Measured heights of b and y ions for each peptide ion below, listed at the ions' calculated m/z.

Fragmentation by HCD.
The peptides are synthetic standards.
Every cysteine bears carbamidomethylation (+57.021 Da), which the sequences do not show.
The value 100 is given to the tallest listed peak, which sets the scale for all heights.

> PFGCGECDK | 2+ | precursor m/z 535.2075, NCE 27
147.113 -> 5 (y1)
245.128 -> 23 (b2)
262.140 -> 3 (y2)
302.150 -> 6 (b3)
384.636 -> 1 (y6²⁺)
422.170 -> 8 (y3)
462.181 -> 3 (b4)
486.681 -> 8 (y8²⁺)
551.213 -> 1 (y4)
608.234 -> 11 (y5)
648.245 -> 3 (b6)
768.265 -> 10 (y6)
808.275 -> 1 (b7)
825.287 -> 100 (y7)
923.302 -> 6 (b8)
972.355 -> 61 (y8)

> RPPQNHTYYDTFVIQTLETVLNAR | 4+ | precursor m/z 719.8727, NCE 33
175.119 -> 28 (y1)
360.199 -> 19 (y3)
416.215 -> 9 (b7²⁺)
473.283 -> 41 (y4)
497.746 -> 12 (b8²⁺)
572.352 -> 30 (y5)
579.278 -> 20 (b9²⁺)
636.791 -> 28 (b10²⁺)
673.399 -> 60 (y6)
687.315 -> 79 (b11²⁺)
760.849 -> 72 (b12²⁺)
802.442 -> 100 (y7)
810.384 -> 63 (b13²⁺)
866.926 -> 17 (b14²⁺)
915.526 -> 35 (y8)
930.955 -> 10 (b15²⁺)
994.485 -> 12 (b8)
1016.573 -> 36 (y9)
1102.542 -> 10 (b18²⁺)

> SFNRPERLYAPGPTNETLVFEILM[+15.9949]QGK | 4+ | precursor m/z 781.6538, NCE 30
147.113 -> 12 (y1)
204.134 -> 10 (y2)
235.108 -> 6 (b2)
332.193 -> 16 (y3)
479.228 -> 38 (y4)
491.257 -> 14 (y8²⁺)
582.301 -> 6 (b9²⁺)
592.312 -> 42 (y5)
602.305 -> 2 (b5)
610.636 -> 22 (b16³⁺)
617.820 -> 30 (b10²⁺)
644.318 -> 16 (b17³⁺)
694.857 -> 38 (b12²⁺)
705.396 -> 44 (y6)
731.347 -> 4 (b6)
793.907 -> 36 (b14²⁺)
834.439 -> 44 (y7)
850.929 -> 32 (b15²⁺)
915.450 -> 40 (b16²⁺)
965.974 -> 70 (b17²⁺)
981.507 -> 84 (y8)
1022.516 -> 100 (b18²⁺)
1072.050 -> 58 (b19²⁺)
1080.576 -> 28 (y9)
1145.584 -> 8 (b20²⁺)
1193.660 -> 6 (y10)
1210.106 -> 22 (b21²⁺)

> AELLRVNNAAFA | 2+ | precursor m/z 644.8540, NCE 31
201.087 -> 11 (b2)
237.123 -> 59 (y2)
308.160 -> 3 (y3)
314.171 -> 5 (b3)
398.737 -> 1 (b7²⁺)
427.255 -> 1 (b4)
455.759 -> 25 (b8²⁺)
491.277 -> 22 (b9²⁺)
526.796 -> 2 (b10²⁺)
583.356 -> 5 (b5)
682.425 -> 3 (b6)
796.468 -> 6 (b7)
862.453 -> 2 (y8)
910.510 -> 12 (b8)
975.537 -> 3 (y9)
981.548 -> 22 (b9)
1052.585 -> 100 (b10)
1088.621 -> 3 (y10)

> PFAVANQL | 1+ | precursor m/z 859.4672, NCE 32
245.128 -> 32 (b2)
260.160 -> 5 (y2)
316.166 -> 100 (b3)
374.203 -> 4 (y3)
415.234 -> 36 (b4)
445.241 -> 2 (y4)
486.271 -> 21 (b5)
544.309 -> 2 (y5)
600.314 -> 9 (b6)
728.373 -> 8 (b7)

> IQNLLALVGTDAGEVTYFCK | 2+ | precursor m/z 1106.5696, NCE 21
147.113 -> 4 (y1)
242.150 -> 4 (b2)
307.143 -> 13 (y2)
356.193 -> 11 (b3)
454.212 -> 23 (y3)
469.277 -> 13 (b4)
582.361 -> 17 (b5)
617.275 -> 14 (y4)
653.398 -> 19 (b6)
718.323 -> 18 (y5)
766.482 -> 24 (b7)
817.391 -> 7 (y6)
865.551 -> 52 (b8)
922.572 -> 9 (b9)
946.434 -> 4 (y7)
1003.455 -> 12 (y8)
1023.620 -> 5 (b10)
1074.492 -> 10 (y9)
1189.519 -> 13 (y10)
1209.684 -> 7 (b12)
1290.567 -> 18 (y11)
1347.589 -> 100 (y12)
1446.657 -> 40 (y13)
1494.816 -> 6 (b15)
1559.741 -> 24 (y14)
1595.864 -> 4 (b16)
1630.778 -> 20 (y15)
1743.862 -> 9 (y16)

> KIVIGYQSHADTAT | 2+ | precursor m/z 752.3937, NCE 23
191.103 -> 2 (y2)
242.186 -> 11 (b2)
292.150 -> 2 (y3)
341.255 -> 19 (b3)
407.177 -> 1 (y4)
454.339 -> 20 (b4)
478.214 -> 2 (y5)
511.360 -> 4 (b5)
513.790 -> 2 (b9²⁺)
549.309 -> 8 (b10²⁺)
606.822 -> 24 (b11²⁺)
615.273 -> 4 (y6)
631.804 -> 2 (y12²⁺)
657.346 -> 43 (b12²⁺)
674.424 -> 7 (b6)
692.865 -> 100 (b13²⁺)
702.305 -> 8 (y7)
802.482 -> 6 (b7)
830.364 -> 5 (y8)
889.514 -> 3 (b8)
993.427 -> 6 (y9)
1026.573 -> 6 (b9)
1050.449 -> 30 (y10)
1097.610 -> 4 (b10)
1163.533 -> 20 (y11)
1212.637 -> 4 (b11)
1262.601 -> 19 (y12)
1375.685 -> 5 (y13)

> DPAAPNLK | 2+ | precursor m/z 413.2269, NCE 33
147.113 -> 13 (y1)
213.087 -> 29 (b2)
236.150 -> 2 (y4²⁺)
260.197 -> 15 (y2)
284.124 -> 29 (b3)
355.161 -> 6 (b4)
355.713 -> 30 (y7²⁺)
374.240 -> 11 (y3)
471.293 -> 100 (y4)
542.330 -> 42 (y5)
613.367 -> 57 (y6)
710.420 -> 3 (y7)

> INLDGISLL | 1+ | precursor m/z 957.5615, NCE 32
228.134 -> 100 (b2)
245.186 -> 6 (y2)
332.218 -> 5 (y3)
341.218 -> 17 (b3)
456.245 -> 18 (b4)
513.267 -> 64 (b5)
626.351 -> 22 (b6)
713.383 -> 18 (b7)
826.467 -> 10 (b8)

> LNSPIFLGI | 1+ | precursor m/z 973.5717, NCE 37
189.123 -> 19 (y2)
228.134 -> 100 (b2)
302.207 -> 5 (y3)
315.166 -> 77 (b3)
412.219 -> 42 (b4)
449.276 -> 8 (y4)
525.303 -> 15 (b5)
659.413 -> 7 (y6)
672.372 -> 9 (b6)

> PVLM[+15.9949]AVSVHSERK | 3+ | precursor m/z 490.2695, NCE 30
147.113 -> 3 (y1)
197.128 -> 59 (b2)
303.214 -> 9 (y2)
310.213 -> 9 (b3)
328.677 -> 24 (y5²⁺)
378.212 -> 2 (y6²⁺)
421.728 -> 10 (y7²⁺)
432.257 -> 2 (y3)
457.248 -> 5 (b4)
471.262 -> 9 (y8²⁺)
475.760 -> 6 (b9²⁺)
506.780 -> 20 (y9²⁺)
519.289 -> 40 (y4)
528.285 -> 11 (b5)
580.298 -> 36 (y10²⁺)
627.353 -> 6 (b6)
636.840 -> 100 (y11²⁺)
656.347 -> 33 (y5)
686.374 -> 28 (y12²⁺)
755.416 -> 8 (y6)
813.454 -> 3 (b8)
842.448 -> 35 (y7)
941.516 -> 9 (y8)
1012.553 -> 18 (y9)

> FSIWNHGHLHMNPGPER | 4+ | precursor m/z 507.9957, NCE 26
175.119 -> 4 (y1)
235.108 -> 17 (b2)
278.148 -> 14 (y5²⁺)
335.169 -> 1 (y6²⁺)
401.214 -> 10 (y3)
458.236 -> 5 (y4)
461.223 -> 5 (y12³⁺)
469.219 -> 5 (y8²⁺)
492.231 -> 7 (b12³⁺)
499.237 -> 10 (y13³⁺)
525.761 -> 3 (y9²⁺)
546.772 -> 1 (b9²⁺)
555.289 -> 29 (y5)
561.264 -> 45 (y14³⁺)
594.291 -> 4 (y10²⁺)
598.958 -> 76 (y15³⁺)
615.302 -> 6 (b10²⁺)
622.801 -> 10 (y11²⁺)
627.969 -> 100 (y16³⁺)
648.314 -> 2 (b5)
669.331 -> 9 (y6)
680.822 -> 2 (b11²⁺)
691.331 -> 9 (y12²⁺)
737.844 -> 11 (b12²⁺)
748.352 -> 12 (y13²⁺)
800.372 -> 6 (y7)
841.392 -> 9 (y14²⁺)
842.394 -> 5 (b7)
937.431 -> 1 (y8)